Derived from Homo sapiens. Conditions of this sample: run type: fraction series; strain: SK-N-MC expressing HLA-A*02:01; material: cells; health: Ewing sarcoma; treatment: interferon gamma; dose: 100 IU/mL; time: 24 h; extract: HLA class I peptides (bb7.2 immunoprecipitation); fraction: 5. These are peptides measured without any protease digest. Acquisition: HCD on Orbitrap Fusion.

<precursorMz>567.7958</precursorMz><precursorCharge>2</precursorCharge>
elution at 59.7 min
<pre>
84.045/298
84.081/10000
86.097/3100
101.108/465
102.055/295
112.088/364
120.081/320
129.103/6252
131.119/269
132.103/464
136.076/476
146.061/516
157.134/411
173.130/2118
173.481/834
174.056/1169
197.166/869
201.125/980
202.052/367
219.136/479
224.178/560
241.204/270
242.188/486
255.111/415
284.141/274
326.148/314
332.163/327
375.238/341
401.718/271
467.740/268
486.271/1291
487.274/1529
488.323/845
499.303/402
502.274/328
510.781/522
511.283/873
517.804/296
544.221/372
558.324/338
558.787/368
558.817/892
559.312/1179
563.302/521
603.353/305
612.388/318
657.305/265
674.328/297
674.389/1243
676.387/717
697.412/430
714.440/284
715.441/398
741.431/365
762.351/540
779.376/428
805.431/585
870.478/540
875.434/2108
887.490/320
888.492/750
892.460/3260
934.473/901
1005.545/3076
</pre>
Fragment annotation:
132.103  y1 +L
563.302  y4 +QM(ox)R
676.387  y5 +L
805.431  y6 +E
934.473  y7 +E
467.740  y7(2+)
201.125  b2 +SL
499.303  y4-64
612.388  y5-64
741.431  y6-64
870.478  y7-64
173.130  a2
84.045  E-18 immonium
86.097  L/I immonium
102.055  E immonium
112.088  R-17 immonium
Top hit: SLEELQM(ox)RL (very high)
Calculated mass: 1133.5751 Da
Mass error: +1.8 ppm
Bonds covered: 5 of 8
Protein match: Serine/threonine-protein kinase 3 (STK3, Q13188)
Position in protein: 444-452
Residues whose order the peaks leave open: S1-L2, Q6-R8